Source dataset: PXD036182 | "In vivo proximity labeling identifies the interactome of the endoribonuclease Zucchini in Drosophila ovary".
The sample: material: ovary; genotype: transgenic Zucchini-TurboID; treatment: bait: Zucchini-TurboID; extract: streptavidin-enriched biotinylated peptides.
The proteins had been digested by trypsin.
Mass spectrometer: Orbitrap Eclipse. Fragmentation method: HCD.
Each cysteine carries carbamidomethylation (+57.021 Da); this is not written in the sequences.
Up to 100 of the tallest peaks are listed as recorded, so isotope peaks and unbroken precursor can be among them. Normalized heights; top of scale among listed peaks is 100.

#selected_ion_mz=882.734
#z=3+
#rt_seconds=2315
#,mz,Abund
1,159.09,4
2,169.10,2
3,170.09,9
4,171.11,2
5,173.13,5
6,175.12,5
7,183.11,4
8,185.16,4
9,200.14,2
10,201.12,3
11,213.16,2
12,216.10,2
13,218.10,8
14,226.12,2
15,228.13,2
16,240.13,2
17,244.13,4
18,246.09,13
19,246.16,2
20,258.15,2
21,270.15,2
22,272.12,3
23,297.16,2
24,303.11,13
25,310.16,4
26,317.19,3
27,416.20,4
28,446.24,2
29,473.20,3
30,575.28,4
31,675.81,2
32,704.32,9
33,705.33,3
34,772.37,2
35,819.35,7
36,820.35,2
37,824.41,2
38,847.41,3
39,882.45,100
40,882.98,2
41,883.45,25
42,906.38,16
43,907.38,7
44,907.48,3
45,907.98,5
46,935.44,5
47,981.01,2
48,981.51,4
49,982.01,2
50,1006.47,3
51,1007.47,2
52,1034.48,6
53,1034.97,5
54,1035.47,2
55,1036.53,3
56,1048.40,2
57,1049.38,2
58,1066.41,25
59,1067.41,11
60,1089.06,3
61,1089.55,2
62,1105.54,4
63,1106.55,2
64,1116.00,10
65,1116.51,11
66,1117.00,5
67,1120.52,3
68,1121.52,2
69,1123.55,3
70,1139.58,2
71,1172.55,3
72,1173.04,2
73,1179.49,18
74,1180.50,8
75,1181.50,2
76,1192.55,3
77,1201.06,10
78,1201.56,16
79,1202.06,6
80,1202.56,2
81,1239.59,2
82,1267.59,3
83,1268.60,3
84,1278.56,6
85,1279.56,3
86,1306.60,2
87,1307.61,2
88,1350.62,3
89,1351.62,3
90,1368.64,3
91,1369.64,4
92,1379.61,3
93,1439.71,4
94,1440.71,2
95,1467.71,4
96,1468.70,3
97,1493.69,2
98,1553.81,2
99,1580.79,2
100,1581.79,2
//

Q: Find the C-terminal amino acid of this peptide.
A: Arginine, symbol R.

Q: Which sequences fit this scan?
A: {"NMGLYGERAGAFTVLCSDEEEAAR": 0.99}

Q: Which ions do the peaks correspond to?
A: y9 1066.41, y10 1179.49, y8 906.38, y22^2+ iso1 1201.56, b3 303.11, b2 246.09, y9 iso1 1067.41, y20^2+ iso1 1116.51, y22^2+ 1201.06, y20^2+ 1116.00, y6 704.32, a2 218.10, y10 iso1 1180.50, y8 iso1 907.38, y7 819.35, y22^2+ iso2 1202.06, y19^2+ 1034.48, y11 1278.56, int. TV-CO 173.13, y19^2+ iso1 1034.97, y1 175.12, y20^2+ iso2 1117.00, y5 575.28, a14 1439.71, int. VL-CO 185.16, int. TV-H2O 183.11, b13 iso1 1369.64, b14 1467.71, b4 416.20, y6 iso1 705.33, int. TV 201.12, y3 317.19, b13 1368.64, y22-NH3^2+ 1192.55, b13-NH3 1351.62, b11 1120.52, int. EAA 272.12, y11 iso1 1279.56, b14 iso1 1468.70, b12 1267.59, y12 1379.61, b12 iso1 1268.60, b13-H2O 1350.62, y21^2+ 1172.55, y4 446.24, y19^2+ iso2 1035.47, int. GL 171.11, y7 iso1 820.35, b11 iso1 1121.52, a12 1239.59, a14 iso1 1440.71, y9-NH3 1049.38, y2 246.16, b15 iso1 1581.79, b13-H2O^2+ 675.81, b15 1580.79, int. VL 213.16, y9-H2O 1048.40, y10 iso2 1181.50, y22^2+ iso3 1202.56

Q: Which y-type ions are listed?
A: y1, y2, y3, y4, y5, y6, y7, y8, y9, y10, y11, y12, y19, y20, y21 and y22.

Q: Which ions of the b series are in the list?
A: b2, b3, b4, b11, b12, b13, b14 and b15.

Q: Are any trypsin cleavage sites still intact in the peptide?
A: Yes: after R8 (1 in all).